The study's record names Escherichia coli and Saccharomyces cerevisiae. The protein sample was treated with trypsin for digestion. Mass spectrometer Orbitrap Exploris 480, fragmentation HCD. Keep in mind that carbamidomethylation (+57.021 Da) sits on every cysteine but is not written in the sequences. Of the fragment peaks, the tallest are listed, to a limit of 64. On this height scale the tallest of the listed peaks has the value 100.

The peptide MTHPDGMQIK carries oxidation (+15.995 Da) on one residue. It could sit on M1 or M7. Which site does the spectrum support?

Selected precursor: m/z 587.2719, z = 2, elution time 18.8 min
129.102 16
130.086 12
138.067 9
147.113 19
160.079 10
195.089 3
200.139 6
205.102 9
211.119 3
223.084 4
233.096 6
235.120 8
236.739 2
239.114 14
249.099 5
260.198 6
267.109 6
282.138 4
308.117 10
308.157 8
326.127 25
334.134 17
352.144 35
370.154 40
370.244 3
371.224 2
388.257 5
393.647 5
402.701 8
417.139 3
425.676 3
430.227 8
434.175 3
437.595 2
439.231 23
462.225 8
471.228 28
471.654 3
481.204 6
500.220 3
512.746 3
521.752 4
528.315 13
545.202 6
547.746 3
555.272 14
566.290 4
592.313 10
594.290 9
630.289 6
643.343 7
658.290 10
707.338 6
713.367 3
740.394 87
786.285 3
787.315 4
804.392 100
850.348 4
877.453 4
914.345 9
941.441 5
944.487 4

The modification resides on M7; written in full, MTHPDGM[+15.9949]QIK. Ion evidence (b3 at 370.154, y8 2+ at 471.228 and y7 at 804.392) fits M7, not M1.

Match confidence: very strong
Interpreted peaks: 129.10 = y1-H2O; 130.09 = y1-NH3; 147.11 = y1; 205.10 = a2; 211.12 = TH-CO internal; 233.10 = b2; 235.12 = HP internal; 239.11 = TH internal; 260.20 = y2; 352.14 = b3-H2O; 370.15 = b3; 370.24 = y3-H2O; 371.22 = y3-NH3; 388.26 = y3; 393.65 = b7 2+; 402.70 = y7 2+; 439.23 = y8-CH4SO 2+; 462.23 = y8-H2O 2+; 471.23 = y8 2+; 512.75 = y9-H2O 2+; 521.75 = y9 2+; 528.32 = y5-CH4SO; 545.20 = PDGM[+15.9949]Q internal; 555.27 = parent-CH4SO 2+; 592.31 = y5; 643.34 = y6-CH4SO; 658.29 = PDGM[+15.9949]QI internal; 707.34 = y6; 740.39 = y7-CH4SO; 786.29 = b7; 804.39 = y7; 850.35 = b8-CH4SO; 877.45 = y8-CH4SO; 914.35 = b8; 941.44 = y8